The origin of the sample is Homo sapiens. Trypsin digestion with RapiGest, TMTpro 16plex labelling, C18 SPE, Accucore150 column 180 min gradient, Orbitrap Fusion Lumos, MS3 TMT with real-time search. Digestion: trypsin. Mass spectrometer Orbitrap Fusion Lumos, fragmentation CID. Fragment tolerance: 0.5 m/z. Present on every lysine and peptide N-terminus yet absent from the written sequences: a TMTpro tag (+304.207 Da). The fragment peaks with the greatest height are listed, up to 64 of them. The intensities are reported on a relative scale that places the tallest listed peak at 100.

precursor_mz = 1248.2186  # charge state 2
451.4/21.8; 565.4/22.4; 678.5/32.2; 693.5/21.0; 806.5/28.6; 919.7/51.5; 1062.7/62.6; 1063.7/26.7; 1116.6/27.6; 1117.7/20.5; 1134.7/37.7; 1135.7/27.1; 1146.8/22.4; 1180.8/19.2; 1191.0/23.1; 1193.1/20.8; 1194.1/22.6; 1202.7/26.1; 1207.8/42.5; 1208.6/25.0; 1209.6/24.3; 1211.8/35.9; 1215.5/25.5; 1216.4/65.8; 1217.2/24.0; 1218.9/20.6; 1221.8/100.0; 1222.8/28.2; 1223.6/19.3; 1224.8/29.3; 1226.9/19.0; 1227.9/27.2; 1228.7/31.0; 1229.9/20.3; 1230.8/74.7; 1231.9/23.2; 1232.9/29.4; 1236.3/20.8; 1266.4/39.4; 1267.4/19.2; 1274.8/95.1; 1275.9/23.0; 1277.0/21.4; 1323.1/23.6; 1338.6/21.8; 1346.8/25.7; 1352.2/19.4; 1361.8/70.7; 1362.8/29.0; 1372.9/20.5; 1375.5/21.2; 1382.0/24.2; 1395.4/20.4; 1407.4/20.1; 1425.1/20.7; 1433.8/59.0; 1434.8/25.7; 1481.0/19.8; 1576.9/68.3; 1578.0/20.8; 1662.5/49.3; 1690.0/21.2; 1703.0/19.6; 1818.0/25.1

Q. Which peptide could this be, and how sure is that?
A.
  FIQLLSQSPDGVLDLNK (confidence 99%)

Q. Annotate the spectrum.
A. y1+ at 451.4; y2+ or b2+ at 565.4; y3+ at 678.5; b3+ at 693.5; b4+ at 806.5; b5+ at 919.7; y7+ at 1062.7; y7+ isotope at 1063.7; b7-H2O+ at 1116.6; b7+ at 1134.7; b7+ isotope at 1135.7; b8+ at 1221.8; b8+ isotope at 1222.8; y9+ at 1274.8; y9+ isotope at 1275.9; y10+ at 1361.8; y10+ isotope at 1362.8; b10+ at 1433.8; b10+ isotope at 1434.8; y12+ at 1576.9; y12+ isotope at 1578.0; y13+ at 1690.0; b13+ at 1703.0; b14+ at 1818.0

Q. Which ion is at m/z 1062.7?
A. The signal at m/z 1062.7 is annotated y7+: the last 7 residues (GVLDLNK), charge 1+.